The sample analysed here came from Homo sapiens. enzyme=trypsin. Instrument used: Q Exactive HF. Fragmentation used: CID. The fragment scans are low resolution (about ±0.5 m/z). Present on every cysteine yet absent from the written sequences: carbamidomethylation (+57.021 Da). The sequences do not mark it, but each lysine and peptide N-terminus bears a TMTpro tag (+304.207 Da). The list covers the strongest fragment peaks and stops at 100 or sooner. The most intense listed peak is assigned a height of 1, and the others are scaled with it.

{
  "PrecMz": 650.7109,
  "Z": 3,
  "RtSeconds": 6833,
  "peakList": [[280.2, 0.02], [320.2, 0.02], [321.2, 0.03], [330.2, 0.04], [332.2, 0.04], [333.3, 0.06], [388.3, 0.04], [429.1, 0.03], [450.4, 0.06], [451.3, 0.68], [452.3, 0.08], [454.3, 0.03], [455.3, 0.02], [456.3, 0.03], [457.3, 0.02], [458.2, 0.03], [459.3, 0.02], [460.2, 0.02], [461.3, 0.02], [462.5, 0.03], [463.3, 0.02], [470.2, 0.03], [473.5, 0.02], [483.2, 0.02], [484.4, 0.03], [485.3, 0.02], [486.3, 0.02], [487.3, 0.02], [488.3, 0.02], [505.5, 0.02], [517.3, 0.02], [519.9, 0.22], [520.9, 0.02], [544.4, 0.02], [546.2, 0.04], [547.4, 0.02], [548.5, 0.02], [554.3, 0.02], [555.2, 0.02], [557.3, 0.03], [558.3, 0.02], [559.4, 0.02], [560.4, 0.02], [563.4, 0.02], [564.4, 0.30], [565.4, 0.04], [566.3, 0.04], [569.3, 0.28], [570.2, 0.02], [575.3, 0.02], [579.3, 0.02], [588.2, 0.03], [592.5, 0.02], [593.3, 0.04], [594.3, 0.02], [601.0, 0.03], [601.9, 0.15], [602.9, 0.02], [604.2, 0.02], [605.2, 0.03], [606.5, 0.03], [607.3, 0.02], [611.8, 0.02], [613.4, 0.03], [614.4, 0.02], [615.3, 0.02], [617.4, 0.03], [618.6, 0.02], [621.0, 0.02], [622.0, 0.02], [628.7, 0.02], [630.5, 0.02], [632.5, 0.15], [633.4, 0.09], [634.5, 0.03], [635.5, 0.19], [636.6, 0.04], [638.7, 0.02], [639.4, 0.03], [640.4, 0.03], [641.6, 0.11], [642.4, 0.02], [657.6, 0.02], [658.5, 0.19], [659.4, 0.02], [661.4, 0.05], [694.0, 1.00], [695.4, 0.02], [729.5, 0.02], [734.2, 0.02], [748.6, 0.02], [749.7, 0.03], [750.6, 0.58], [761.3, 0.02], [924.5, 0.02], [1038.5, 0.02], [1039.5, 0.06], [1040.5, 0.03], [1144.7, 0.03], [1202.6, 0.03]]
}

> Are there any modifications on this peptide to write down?
None.

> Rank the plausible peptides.
  LTNAGYDYLALK (0.99)

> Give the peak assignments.
b10++ (694.0) | y1+ (451.3) | b11++ (750.6) | y2+ (564.4) | b9++ (658.5) | y3+ (635.5) | b8++ (601.9) | y1+ iso1 (452.3) | b7+ (1039.5) | y2+ iso1 (565.4) | y3+ iso1 (636.6) | y3-H2O+ (617.4) | b8+ (1202.6) | b7+ iso1 (1040.5) | y4+ (748.6) | b6+ (924.5)

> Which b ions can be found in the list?
b6, b7, b8, b9, b10 and b11.

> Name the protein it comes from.
Serine/threonine-protein kinase RIO2 (RIOK2, Q9BVS4), residues 75 to 86.